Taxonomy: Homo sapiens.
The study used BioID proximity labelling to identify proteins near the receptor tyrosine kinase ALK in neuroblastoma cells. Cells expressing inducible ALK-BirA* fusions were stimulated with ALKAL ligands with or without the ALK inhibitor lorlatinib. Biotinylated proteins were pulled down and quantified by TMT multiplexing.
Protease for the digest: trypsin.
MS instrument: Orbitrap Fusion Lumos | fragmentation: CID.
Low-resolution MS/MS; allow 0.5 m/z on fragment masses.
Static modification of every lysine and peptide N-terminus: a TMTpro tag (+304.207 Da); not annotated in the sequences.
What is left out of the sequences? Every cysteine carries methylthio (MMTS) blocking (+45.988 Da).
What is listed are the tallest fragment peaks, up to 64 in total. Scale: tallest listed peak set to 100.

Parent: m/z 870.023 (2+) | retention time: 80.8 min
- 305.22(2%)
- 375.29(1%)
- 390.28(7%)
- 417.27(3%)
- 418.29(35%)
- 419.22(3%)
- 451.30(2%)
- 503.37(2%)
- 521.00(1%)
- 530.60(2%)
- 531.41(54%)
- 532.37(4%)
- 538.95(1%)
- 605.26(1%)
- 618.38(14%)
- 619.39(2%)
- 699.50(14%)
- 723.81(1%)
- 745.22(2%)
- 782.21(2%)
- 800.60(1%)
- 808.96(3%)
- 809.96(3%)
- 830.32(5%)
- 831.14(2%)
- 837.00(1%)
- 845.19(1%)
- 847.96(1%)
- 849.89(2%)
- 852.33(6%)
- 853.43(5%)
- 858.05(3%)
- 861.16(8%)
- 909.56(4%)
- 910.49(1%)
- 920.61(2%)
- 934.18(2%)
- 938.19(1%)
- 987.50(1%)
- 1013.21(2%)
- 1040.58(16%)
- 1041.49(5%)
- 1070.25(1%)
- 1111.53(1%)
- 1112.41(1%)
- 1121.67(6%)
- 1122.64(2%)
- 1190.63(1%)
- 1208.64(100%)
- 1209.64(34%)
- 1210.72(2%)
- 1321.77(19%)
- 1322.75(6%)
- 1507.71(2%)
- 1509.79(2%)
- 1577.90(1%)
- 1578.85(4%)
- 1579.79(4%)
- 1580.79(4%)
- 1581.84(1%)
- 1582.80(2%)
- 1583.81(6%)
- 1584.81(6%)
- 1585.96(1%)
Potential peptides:
  LIPAPLPDTTALGR (confidence 0.99)
Formula: C73[13C]7H136N18[15N]2O22
Calculated monoisotopic mass: 1738.0314 Da
Matched intensity: 79%
Protein match: Kinesin-like protein KIF26A (KIF26A, Q9ULI4)
Position in protein: 1710-1723
Organism: Homo sapiens
Observed mass: 1738.031 Da
Matched peaks:
y6 618.38
y8 830.32
y10 1040.58
y12 1208.64
y13 1321.77
b1 418.29
b2 531.41
b4 699.50
b6 909.56
b8 1121.67
a1 390.28
a2 503.37
p-H2O^2 861.16
b1 iso1 419.22
b2 iso1 532.37
y6 iso1 619.39
y8 iso1 831.14
b6 iso1 910.49
y10 iso1 1041.49
b8 iso1 1122.64
y12 iso1 1209.64
y13 iso1 1322.75